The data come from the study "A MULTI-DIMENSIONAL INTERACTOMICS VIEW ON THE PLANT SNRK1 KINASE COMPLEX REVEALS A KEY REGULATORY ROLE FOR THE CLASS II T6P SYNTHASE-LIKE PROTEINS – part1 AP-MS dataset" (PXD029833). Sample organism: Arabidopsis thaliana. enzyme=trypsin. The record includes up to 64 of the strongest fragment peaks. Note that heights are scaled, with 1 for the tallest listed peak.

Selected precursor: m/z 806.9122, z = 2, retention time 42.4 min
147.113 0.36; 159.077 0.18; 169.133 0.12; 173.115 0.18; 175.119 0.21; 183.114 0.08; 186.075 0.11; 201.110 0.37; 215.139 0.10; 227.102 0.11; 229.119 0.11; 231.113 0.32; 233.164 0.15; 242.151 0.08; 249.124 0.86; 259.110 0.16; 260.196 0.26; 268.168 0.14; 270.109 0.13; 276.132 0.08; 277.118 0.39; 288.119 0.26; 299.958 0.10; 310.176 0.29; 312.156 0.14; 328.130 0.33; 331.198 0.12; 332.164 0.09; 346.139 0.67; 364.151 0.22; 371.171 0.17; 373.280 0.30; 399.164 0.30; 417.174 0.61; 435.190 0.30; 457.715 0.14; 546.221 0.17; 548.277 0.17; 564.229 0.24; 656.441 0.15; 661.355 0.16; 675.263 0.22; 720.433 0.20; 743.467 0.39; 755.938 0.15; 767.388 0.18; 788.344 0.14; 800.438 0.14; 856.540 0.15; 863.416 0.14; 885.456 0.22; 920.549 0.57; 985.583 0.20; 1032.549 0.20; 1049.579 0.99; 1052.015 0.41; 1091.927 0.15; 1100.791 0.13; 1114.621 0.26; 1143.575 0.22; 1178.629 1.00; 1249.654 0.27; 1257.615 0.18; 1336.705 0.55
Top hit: EFSAEEISSM[Oxidation]ILIK
How sure: 99%
Competing matches: n/a
Modified residues: oxidation on M10
Elemental formula: C71H117N15O25S
Calculated monoisotopic mass: 1611.8066 Da
Error: +2.0 ppm
Backbone bonds with an ion: 9 of 13
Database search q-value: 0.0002
From protein: Heat shock 70 kDa protein 3 (HSP70-3, O65719)
Measured neutral mass: 1611.810 Da
Stretches of unproven order: E1-F2, I7-S8, S9-I11
Assignments:
147.113,y1
159.077,SA internal
249.124,a2
259.110,b2-H2O
260.196,y2
270.109,SAE-H2O internal
277.118,b2
288.119,SAE internal
346.139,b3-H2O
364.151,b3
373.280,y3
417.174,b4-H2O
435.190,b4
546.221,b5-H2O
564.229,b5
675.263,b6-H2O
720.433,y6
743.467,y7-CH4SO
788.344,b7-H2O
920.549,y8
1032.549,y9-NH3
1049.579,y9
1178.629,y10
1249.654,y11
1336.705,y12